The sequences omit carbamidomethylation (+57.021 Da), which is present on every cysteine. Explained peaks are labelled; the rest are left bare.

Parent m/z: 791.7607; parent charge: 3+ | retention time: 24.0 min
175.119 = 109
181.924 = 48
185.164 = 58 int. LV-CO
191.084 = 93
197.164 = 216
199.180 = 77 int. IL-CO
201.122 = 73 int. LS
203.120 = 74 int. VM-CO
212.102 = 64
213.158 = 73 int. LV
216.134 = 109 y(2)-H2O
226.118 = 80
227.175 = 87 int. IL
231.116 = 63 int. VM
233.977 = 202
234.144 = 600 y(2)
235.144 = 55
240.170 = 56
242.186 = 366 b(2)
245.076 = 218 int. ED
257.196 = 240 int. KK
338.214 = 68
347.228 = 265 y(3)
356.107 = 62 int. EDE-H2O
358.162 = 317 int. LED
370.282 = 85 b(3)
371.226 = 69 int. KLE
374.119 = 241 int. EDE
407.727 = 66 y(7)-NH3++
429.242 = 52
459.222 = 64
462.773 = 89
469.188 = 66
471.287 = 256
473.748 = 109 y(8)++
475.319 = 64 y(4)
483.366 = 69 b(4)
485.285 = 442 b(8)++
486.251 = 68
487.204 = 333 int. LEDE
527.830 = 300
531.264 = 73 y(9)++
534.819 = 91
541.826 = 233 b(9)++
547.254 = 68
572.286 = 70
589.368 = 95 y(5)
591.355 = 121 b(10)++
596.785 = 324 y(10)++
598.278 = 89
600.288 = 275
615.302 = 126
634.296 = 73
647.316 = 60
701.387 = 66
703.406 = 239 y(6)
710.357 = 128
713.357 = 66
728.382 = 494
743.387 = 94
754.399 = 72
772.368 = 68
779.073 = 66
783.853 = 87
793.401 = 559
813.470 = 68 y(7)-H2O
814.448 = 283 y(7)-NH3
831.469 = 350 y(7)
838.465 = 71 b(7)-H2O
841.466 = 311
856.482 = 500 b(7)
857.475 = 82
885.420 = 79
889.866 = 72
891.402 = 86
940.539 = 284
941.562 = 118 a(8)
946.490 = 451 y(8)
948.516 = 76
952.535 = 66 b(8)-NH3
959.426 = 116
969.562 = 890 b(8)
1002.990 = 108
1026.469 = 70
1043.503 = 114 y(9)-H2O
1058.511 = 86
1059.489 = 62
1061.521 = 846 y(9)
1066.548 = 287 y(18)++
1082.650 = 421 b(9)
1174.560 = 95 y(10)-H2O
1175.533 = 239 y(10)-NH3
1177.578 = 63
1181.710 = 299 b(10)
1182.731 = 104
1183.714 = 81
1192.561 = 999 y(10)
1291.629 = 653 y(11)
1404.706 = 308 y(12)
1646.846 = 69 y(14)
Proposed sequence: IKKLEDEILVMDDQNNKLSK
Confidence: 99%
Other possibilities: none found
PTMs: none
Theoretical neutral mass: 2372.2621 Da
Precursor mass error: -0.8 ppm
Share of listed intensity explained: 67%
Cleavages seen: 16 of 19
Protein: Myosin-11 (MYH11, P35749)
Location: 980-999
Protein's organism: Homo sapiens
Neutral mass: 2372.260 Da
Order not fixed by the main ion series: I1-K2, E5-D6, S19-K20

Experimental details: Sample species: Homo sapiens. Sample details: material: lung tissue; clinical group: lung squamous cell carcinoma tumor; method: label-free LC-MS/MS, Q Exactive, basic reversed-phase fractionation; fraction: bRPLC fraction 02. Proteins were digested with trypsin. Fragmented using HCD.